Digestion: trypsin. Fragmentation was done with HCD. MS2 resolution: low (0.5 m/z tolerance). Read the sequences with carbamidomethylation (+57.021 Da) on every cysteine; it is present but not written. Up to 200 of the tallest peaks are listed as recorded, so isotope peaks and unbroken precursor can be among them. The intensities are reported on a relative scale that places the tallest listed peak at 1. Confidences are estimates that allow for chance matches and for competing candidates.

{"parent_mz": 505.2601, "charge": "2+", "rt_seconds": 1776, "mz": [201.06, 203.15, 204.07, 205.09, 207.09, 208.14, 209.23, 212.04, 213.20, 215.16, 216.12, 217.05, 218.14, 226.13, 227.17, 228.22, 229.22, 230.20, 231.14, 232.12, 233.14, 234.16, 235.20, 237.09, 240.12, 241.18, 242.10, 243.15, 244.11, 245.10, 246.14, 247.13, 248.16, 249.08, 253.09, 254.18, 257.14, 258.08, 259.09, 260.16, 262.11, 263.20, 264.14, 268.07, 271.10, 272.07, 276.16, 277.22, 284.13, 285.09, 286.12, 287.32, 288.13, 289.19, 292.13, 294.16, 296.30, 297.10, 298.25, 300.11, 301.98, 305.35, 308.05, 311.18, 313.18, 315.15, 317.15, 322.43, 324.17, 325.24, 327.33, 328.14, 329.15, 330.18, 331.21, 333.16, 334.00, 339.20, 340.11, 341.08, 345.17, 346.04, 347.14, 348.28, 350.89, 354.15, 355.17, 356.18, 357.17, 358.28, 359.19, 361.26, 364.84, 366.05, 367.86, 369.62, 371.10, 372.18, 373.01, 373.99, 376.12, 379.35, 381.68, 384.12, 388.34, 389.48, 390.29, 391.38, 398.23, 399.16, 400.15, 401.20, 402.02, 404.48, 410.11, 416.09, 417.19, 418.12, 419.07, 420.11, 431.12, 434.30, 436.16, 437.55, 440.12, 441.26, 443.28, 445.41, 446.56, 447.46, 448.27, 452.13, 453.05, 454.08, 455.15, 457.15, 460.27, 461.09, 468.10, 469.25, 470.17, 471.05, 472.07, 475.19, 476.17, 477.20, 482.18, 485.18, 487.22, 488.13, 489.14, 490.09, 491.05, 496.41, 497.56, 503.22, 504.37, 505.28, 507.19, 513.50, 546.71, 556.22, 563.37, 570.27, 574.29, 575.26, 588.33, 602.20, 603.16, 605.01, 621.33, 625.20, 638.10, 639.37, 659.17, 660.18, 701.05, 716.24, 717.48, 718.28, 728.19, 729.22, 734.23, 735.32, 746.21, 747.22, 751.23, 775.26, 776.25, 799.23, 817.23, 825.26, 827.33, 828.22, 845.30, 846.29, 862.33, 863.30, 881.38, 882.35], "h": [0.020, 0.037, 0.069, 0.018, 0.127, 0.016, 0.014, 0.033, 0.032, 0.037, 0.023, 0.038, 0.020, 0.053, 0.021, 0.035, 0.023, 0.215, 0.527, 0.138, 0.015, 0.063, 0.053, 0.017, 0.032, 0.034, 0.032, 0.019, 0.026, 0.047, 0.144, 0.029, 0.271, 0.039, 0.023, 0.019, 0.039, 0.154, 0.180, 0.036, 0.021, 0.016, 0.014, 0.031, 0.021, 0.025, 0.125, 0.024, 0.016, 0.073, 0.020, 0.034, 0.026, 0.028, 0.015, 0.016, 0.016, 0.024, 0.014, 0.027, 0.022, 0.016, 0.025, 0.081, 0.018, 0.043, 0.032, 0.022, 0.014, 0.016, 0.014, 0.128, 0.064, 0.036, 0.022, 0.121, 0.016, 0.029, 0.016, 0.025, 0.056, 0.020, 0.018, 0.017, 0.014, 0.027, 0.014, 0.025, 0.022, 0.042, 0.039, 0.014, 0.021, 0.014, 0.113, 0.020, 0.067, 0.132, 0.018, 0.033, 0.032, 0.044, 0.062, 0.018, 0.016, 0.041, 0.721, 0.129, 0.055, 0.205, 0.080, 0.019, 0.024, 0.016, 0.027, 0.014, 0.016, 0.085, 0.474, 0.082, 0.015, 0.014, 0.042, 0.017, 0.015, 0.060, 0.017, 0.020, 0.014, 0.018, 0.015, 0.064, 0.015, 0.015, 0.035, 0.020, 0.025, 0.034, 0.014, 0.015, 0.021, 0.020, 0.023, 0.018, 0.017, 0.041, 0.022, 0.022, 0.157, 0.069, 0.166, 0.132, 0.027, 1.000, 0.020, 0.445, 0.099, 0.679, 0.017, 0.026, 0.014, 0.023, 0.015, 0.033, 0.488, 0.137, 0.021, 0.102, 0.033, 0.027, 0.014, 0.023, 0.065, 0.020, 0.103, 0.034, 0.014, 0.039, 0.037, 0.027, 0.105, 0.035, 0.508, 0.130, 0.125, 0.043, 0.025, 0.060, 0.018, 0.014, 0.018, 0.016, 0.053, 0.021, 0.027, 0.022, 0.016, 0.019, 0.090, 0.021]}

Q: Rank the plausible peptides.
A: QFCAIGSVK
Probability correct: 99%

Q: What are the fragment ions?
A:
- y2, 246.14
- y3, 333.16
- y4, 390.29
- y5, 503.22
- y6, 574.29
- y7, 734.23
- y7²⁺, 367.86
- y8, 881.38
- b2, 276.16
- b3, 436.16
- y3-H2O, 315.15
- y4-H2O, 372.18
- b2-H2O, 258.08
- b2-NH3, 259.09
- b3-H2O, 418.12
- b3-NH3, 419.07
- b4-H2O, 489.14
- b5-H2O, 602.20
- b6-H2O, 659.17
- b7-H2O, 746.21
- b8-H2O, 845.30
- a2, 248.16
- p-H2O²⁺, 496.41
- y4-H2O 13C, 373.01
- y4 13C, 391.38
- b3-NH3 13C, 420.11
- y5 13C, 504.37
- y6 13C, 575.26
- y7 13C, 735.32
- y8 13C, 882.35

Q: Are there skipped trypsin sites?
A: No missed sites.

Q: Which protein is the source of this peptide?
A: Mycosubtilin synthase subunit A (mycA, Q9R9J1), residues 1001 to 1009; the same sequence is also encoded elsewhere (other genes: 9).

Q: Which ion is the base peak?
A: The annotation at m/z 496.41 is p-H2O²⁺, which stands for the whole peptide after loss of water.

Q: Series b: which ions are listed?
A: b2 and b3.